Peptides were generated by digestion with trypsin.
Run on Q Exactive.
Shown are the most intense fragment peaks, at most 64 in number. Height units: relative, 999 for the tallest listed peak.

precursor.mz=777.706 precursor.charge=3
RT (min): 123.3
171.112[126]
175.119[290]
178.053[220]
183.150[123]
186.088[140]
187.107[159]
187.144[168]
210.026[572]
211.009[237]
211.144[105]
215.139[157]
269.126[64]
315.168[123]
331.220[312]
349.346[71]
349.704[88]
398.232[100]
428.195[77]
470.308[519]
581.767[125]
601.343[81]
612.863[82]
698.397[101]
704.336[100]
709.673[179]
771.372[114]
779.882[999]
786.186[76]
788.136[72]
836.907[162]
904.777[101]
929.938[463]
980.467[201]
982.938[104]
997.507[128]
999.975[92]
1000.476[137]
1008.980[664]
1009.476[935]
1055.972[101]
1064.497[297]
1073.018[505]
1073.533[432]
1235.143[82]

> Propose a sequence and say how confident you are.
SVQGTWNPWLWHYETDRR (near certain)

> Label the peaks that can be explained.
  175.12 y1
  186.09 QG internal
  187.11 b2
  315.17 b3
  331.22 y2
  581.77 y8++
  771.37 y11-NH3++
  779.88 y11++
  836.91 y12++
  929.94 y13++
  980.47 y14++
  999.98 y15-H2O++
  1000.48 y15-NH3++
  1008.98 y15++
  1009.48 y15++ 13C
  1064.50 y16-NH3++
  1073.02 y16++